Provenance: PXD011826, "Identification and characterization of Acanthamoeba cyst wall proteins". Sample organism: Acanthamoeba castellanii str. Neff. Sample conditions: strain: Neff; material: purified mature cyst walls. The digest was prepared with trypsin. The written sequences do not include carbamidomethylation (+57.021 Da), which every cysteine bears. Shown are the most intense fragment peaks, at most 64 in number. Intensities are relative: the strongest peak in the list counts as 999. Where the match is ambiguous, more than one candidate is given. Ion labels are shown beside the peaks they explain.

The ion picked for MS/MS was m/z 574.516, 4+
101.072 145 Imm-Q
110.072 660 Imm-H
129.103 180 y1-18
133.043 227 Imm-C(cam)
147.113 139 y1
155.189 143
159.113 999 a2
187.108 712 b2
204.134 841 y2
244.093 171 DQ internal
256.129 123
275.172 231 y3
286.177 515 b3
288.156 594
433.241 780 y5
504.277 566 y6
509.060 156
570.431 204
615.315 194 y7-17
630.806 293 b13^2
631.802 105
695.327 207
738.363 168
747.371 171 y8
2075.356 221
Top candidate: SVVVHADVDHGSGAGCDQAGTAGK
Reliability: 90%
Mods: only the fixed ones; Chemical formula: C92H147N31O36S; Calculated mass: 2294.0346 Da; Share of listed intensity explained: 78%; Backbone bonds with an ion: 9 of 23; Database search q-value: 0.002; Organism: Acanthamoeba castellanii; Measured neutral mass: 2294.035 Da